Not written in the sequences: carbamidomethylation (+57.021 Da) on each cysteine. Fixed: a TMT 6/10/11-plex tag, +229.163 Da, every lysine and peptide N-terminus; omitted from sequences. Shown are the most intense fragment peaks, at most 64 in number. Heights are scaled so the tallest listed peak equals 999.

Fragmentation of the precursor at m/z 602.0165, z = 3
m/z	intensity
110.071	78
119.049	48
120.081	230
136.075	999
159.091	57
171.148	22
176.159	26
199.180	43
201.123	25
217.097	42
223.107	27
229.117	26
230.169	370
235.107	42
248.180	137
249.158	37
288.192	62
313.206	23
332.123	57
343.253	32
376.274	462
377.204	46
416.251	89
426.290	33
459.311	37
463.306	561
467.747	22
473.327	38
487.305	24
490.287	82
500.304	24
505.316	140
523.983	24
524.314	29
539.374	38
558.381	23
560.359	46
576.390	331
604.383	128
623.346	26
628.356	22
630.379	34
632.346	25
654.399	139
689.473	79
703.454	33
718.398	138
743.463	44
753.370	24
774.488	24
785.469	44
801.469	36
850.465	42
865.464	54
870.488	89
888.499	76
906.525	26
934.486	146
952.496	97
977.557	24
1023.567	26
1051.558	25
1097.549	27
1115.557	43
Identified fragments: 120.08 -> immonium F; 136.08 -> immonium Y; 201.12 -> int. LS; 217.10 -> int. FS-H2O; 229.12 -> int. ID; 230.17 -> cleaved tag; 235.11 -> int. FS; 376.27 -> y1; 377.20 -> b1; 426.29 -> b2-CH4SO; 463.31 -> y2; 490.29 -> b2; 539.37 -> b3-CH4SO; 558.38 -> y3-H2O; 576.39 -> y3; 654.40 -> b4-CH4SO; 689.47 -> y4; 718.40 -> b4; 801.47 -> b5-CH4SO; 865.46 -> b5; 888.50 -> b6-CH4SO; 934.49 -> b6-H2O; 952.50 -> b6; 1051.56 -> b7-CH4SO; 1097.55 -> b7-H2O; 1115.56 -> b7
Best candidate: M(ox)LIDFSYLLSK
Confidence in the match: 99%
Could also be: none in contention
PTMs: oxidation on M1
Chemical formula: C79[13C]8H140N14[15N]2O22S
Calculated mass: 1803.0258 Da
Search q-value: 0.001
Organism: Mus musculus
Observed mass: 1803.028 Da
Order not shown by the fragments: I3-D4

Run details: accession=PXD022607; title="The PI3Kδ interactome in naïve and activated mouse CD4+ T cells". The sample under study is from Mus musculus. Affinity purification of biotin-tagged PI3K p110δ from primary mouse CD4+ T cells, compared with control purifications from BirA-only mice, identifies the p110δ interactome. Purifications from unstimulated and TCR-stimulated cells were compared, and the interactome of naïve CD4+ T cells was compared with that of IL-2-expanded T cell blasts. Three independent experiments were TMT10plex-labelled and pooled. Recorded for this sample: material: CD4+ T cell blasts; extract: streptavidin affinity purification; mixed: p110δ-AviTag vs control pull-down, unstimulated vs TCR-stimulated. The peptides result from digestion with trypsin. Measured on Q Exactive Plus (HCD).